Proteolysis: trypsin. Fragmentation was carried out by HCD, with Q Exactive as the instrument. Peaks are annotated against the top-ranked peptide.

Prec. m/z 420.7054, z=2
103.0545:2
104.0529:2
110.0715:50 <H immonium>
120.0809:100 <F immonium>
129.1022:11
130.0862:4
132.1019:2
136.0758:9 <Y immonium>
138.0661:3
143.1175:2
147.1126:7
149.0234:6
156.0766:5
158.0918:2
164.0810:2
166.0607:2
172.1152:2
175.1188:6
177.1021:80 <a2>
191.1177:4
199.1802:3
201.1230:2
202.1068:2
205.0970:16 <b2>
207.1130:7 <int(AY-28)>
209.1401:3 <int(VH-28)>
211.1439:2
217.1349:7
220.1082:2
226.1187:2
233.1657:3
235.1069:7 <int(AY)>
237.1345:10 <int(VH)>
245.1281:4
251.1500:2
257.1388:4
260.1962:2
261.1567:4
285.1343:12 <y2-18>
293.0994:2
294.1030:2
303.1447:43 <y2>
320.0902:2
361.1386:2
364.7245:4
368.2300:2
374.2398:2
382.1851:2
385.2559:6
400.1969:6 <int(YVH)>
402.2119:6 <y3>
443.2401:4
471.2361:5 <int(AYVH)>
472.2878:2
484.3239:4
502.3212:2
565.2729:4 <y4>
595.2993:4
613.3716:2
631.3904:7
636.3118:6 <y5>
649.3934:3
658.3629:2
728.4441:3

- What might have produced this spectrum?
  GFAYVHF (prob. 90%)

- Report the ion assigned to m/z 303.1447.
  The signal at m/z 303.1447 is annotated y2: the last 2 residues (HF), charge 1+.

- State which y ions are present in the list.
  y2, y3, y4 and y5.